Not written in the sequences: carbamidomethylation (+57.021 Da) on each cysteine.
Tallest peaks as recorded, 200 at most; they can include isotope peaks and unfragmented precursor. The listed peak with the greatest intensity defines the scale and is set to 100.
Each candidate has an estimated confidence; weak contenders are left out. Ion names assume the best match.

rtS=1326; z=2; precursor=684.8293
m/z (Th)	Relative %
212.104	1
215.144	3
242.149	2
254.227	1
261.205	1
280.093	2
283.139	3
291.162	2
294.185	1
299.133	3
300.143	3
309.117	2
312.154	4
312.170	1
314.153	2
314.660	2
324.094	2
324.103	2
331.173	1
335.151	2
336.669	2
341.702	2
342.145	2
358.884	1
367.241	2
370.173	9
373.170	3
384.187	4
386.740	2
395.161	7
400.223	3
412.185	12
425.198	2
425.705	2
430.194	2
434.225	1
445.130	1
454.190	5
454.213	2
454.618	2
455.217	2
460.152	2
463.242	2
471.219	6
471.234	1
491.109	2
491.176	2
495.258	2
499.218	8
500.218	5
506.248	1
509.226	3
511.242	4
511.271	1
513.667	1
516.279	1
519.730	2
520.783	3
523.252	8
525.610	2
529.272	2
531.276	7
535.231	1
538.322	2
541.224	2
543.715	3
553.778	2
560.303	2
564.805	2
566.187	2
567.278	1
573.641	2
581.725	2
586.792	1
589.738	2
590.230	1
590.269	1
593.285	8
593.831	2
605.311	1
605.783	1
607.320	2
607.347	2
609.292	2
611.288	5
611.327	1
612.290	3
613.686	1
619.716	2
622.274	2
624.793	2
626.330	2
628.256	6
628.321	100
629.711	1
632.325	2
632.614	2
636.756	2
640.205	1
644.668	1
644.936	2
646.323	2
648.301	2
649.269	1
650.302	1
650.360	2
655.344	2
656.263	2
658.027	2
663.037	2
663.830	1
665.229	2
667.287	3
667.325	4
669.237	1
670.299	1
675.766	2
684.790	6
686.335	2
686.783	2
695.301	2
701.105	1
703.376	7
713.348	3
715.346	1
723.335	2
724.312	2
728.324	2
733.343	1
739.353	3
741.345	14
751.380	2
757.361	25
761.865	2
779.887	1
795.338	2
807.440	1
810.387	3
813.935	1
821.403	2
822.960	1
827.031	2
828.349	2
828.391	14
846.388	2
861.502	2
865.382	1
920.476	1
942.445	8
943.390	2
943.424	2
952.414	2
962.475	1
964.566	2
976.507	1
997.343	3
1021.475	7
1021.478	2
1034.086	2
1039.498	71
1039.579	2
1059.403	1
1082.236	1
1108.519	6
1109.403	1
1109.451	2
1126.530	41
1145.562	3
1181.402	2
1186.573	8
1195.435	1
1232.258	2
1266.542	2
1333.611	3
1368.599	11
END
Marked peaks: 335.151 is y(2), 434.225 is y(3), 531.276 is y(4), 628.321 is y(5), 757.361 is y(6), 828.391 is y(7), 942.445 is y(8), 1039.498 is y(9), 1126.530 is y(10), 741.345 is b(7), 611.288 is y(5)-NH3, 739.353 is y(6)-H2O, 810.387 is y(7)-H2O, 1021.478 is y(9)-H2O, 511.242 is y(9)-H2O^2, 1108.519 is y(10)-H2O, 312.154 is b(3)-H2O, 523.252 is b(5)-H2O, 723.335 is b(7)-H2O, 724.312 is b(7)-NH3, 713.348 is a(7), 212.104 is int(PN), 283.139 is int(PNA), 299.133 is int(SPN), 370.173 is int(SPNA), 412.185 is int(PNAE), 454.213 is int(PPVC), 612.290 is y(5)-NH3 iso1
Best candidate: EISPNAEPPVCR (99%)
Mods: only the fixed ones
Chemical formula: C57H93N17O20S
Calculated monoisotopic mass: 1367.6503 Da
Mass error: -4.6 ppm
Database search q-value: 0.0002
Precursor neutral mass: 1367.644 Da
Cleavage: one end was not made by the enzyme

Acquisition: Organisms in this study: Saccharomyces cerevisiae and Escherichia coli str. K-12 substr. W3110. Protease used: trypsin. Note that the instrument was Bruker Daltonics timsTOF series.